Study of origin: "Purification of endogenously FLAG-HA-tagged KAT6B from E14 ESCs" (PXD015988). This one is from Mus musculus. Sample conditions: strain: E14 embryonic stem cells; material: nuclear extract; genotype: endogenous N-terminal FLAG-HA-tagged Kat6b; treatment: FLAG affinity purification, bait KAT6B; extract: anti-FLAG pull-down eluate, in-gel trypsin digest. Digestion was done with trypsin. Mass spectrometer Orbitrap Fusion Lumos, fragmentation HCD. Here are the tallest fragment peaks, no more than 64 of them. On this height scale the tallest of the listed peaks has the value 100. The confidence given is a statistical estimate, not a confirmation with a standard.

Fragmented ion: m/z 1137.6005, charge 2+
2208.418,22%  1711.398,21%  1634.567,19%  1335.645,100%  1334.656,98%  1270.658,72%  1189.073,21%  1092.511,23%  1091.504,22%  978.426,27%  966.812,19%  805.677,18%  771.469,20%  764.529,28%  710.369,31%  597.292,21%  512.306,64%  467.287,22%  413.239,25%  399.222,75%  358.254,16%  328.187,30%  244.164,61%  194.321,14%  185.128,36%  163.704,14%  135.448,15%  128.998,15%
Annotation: 244.164 -> y(2) +PK; 1334.656 -> y(11); 185.128 -> b(2) +AL; 399.222 -> b(4) +VD; 512.306 -> b(5) +I; 1270.658 -> y(11)-CH4SO; 328.187 -> internal LVD
Match: ALVDILSEVPESM[Oxidation]FQEILPK (fairly high)
Modifications: oxidation on M13 | Elemental formula: C103H168N22O33S | Error: -0.0 ppm | Cleavages seen: 5 of 19 | Taxon: Mus musculus